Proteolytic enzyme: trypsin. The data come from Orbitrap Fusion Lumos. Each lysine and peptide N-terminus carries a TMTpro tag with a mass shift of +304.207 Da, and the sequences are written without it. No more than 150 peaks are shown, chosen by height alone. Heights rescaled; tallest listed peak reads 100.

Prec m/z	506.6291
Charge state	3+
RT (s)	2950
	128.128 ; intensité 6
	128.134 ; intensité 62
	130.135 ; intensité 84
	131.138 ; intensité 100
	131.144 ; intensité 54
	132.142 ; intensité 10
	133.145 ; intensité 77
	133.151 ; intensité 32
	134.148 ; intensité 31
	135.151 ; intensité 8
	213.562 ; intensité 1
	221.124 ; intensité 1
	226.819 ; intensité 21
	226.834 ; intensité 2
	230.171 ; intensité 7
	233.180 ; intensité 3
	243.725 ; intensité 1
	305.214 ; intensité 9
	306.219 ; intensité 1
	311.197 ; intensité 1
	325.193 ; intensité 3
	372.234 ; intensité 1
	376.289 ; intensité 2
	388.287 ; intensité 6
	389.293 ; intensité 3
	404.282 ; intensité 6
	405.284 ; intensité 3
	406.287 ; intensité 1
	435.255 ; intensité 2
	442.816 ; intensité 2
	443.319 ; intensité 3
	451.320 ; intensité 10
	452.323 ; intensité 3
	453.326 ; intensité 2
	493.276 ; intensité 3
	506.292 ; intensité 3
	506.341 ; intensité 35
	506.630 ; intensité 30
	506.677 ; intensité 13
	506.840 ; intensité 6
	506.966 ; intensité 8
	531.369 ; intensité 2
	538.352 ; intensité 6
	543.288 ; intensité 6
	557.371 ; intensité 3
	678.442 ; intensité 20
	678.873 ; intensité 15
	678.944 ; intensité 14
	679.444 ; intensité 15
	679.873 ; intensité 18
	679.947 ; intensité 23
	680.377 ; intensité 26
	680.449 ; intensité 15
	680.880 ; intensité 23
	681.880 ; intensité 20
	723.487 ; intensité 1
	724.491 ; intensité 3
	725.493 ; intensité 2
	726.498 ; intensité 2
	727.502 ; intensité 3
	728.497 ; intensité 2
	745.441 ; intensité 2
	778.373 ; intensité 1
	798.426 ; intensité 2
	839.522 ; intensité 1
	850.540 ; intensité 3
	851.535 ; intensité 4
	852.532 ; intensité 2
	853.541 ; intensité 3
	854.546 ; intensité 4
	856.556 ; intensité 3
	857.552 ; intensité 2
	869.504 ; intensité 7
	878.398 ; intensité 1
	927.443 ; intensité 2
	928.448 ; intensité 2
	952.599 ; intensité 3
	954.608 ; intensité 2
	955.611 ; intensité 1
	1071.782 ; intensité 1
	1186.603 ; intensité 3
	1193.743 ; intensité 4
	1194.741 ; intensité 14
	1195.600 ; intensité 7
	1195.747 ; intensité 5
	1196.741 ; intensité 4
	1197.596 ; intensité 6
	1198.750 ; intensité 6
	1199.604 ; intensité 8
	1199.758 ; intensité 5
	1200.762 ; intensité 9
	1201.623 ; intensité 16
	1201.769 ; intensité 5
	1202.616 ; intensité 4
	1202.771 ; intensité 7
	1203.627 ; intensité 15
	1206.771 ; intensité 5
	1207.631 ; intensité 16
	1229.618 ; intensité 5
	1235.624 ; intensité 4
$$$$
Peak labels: 128.128 (tag reporter) | 128.134 (tag reporter) | 130.135 (tag reporter) | 131.138 (tag reporter) | 131.144 (tag reporter) | 132.142 (tag reporter) | 133.145 (tag reporter) | 133.151 (tag reporter) | 134.148 (tag reporter) | 135.151 (tag reporter) | 305.214 (whole tag) | 306.219 (whole tag M+1) | 325.193 (b3++) | 435.255 (y5++) | 451.320 (y1) | 452.323 (y1 M+1) | 453.326 (y1 M+2) | 493.276 (b2) | 506.630 (precursor+++) | 506.966 (precursor+++ M+1) | 538.352 (y2) | 869.504 (y5)
Proposed sequence: GMRPSFSK - good, 90%
Modified residues: only the fixed ones
Theoretical neutral mass: 1516.8681 Da
Precursor mass error: -1.7 ppm
Explained intensity: 51%
Bonds covered: 4 of 7
Measured neutral mass: 1516.865 Da
Residues whose order the peaks leave open: G1-M2, P4-F6